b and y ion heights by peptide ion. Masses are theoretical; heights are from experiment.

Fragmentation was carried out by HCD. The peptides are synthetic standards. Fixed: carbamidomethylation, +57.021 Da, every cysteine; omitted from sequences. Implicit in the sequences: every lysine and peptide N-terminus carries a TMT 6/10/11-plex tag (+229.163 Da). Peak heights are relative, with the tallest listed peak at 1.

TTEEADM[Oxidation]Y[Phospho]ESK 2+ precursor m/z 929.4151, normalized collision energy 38
1. {331.218, 0.520} [b1]
2. {376.276, 0.530} [y1]
3. {432.266, 0.280} [b2]
4. {463.308, 0.620} [y2]
5. {561.308, 0.480} [b3]
6. {592.350, 0.250} [y3]
7. {690.351, 0.640} [b4]
8. {761.388, 0.310} [b5]
9. {835.380, 0.260} [y4]
10. {876.415, 1.000} [b6]
11. {982.415, 0.080} [y5]
12. {1023.450, 0.040} [b7]
13. {1168.479, 0.050} [y7]
14. {1297.522, 0.040} [y8]

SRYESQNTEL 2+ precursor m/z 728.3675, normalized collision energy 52
1. {132.102, 1.000} [y1]
2. {317.202, 0.963} [b1]
3. {426.724, 0.407} [b5++]
4. {473.303, 0.518} [b2]
5. {490.754, 0.333} [b6++]
6. {547.775, 0.222} [b7++]
7. {636.367, 0.148} [b3]
8. {765.409, 0.370} [b4]
9. {852.441, 0.555} [b5]
10. {980.500, 0.148} [b6]
11. {1094.543, 0.074} [b7]

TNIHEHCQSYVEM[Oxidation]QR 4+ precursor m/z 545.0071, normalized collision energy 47
1. {175.119, 0.424} [y1]
2. {303.178, 0.212} [y2]
3. {321.173, 0.047} [b6+++]
4. {331.218, 0.177} [b1]
5. {348.206, 0.329} [b4++]
6. {374.517, 0.035} [b7+++]
7. {412.727, 0.518} [b5++]
8. {417.203, 0.047} [b8+++]
9. {421.197, 0.024} [y6++]
10. {445.261, 1.000} [b2]
11. {450.213, 0.118} [y3]
12. {481.256, 0.917} [b6++]
13. {558.345, 0.941} [b3]
14. {561.272, 0.353} [b7++]
15. {579.255, 0.318} [y4]
16. {625.301, 0.106} [b8++]
17. {668.817, 0.047} [b9++]
18. {678.324, 0.153} [y5]
19. {695.404, 0.635} [b4]
20. {824.446, 0.776} [b5]
21. {841.387, 0.024} [y6]
22. {864.404, 0.118} [b12++]
23. {961.505, 0.071} [b6]

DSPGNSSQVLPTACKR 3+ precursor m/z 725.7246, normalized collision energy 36
1. {175.119, 0.290} [y1]
2. {345.197, 0.250} [b1]
3. {382.226, 0.030} [y4++]
4. {432.229, 0.190} [b2]
5. {481.276, 0.260} [y6++]
6. {537.818, 0.150} [y7++]
7. {586.303, 0.080} [b4]
8. {587.352, 0.030} [y8++]
9. {692.407, 0.040} [y3]
10. {694.898, 0.060} [y10++]
11. {700.346, 0.240} [b5]
12. {738.414, 0.030} [y11++]
13. {763.445, 0.040} [y4]
14. {787.378, 0.170} [b6]
15. {795.435, 0.020} [y12++]
16. {823.946, 0.030} [y13++]
17. {864.492, 0.110} [y5]
18. {872.472, 0.210} [y14++]
19. {874.410, 0.160} [b7]
20. {915.988, 0.140} [y15++]
21. {961.545, 1.000} [y6]
22. {1001.027, 0.130} [b15++]
23. {1002.469, 0.410} [b8]
24. {1074.629, 0.230} [y7]
25. {1101.537, 0.230} [b9]
26. {1173.698, 0.070} [y8]
27. {1214.621, 0.120} [b10]